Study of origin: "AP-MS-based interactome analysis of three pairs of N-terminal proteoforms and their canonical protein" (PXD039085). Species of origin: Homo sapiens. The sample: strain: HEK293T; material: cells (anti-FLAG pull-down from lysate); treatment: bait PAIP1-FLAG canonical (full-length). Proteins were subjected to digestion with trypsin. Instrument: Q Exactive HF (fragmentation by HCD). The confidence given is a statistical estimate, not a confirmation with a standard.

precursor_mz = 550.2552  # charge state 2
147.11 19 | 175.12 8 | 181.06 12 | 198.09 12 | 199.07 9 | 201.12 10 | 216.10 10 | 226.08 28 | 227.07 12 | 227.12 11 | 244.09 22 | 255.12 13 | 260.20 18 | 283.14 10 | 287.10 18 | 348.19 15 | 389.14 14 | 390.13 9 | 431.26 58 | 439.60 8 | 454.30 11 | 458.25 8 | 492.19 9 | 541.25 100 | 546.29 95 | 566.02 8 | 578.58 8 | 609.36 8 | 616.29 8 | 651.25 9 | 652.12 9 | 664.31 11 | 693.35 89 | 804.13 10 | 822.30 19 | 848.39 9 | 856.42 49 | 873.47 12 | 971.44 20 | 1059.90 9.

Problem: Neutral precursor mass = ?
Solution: That works out to 1098.496 Da: (m/z − 1.00728) × 2.

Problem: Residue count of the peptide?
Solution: It contains 9 residues.

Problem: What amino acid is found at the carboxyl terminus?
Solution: Lysine, K.

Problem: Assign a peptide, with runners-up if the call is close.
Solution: QDYFDGNLK, probability 99%

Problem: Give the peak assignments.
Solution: y1 = 147.11 | y2 = 260.20 | y4 = 431.26 | y5 = 546.29 | y6 = 693.35 | y7 = 856.42 | y8 = 971.44 | b2 = 244.09 | b2-18 = 226.08 | b2-17 = 227.07 | b3-18 = 389.14 | b3-17 = 390.13 | b5-18 = 651.25 | b7-18 = 822.30 | a2 = 216.10 | parent-18^2+ = 541.25 | int. DGN = 287.10

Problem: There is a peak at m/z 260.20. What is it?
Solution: The peak at m/z 260.20 belongs to y2, i.e. the last 2 residues (LK), charge 1+.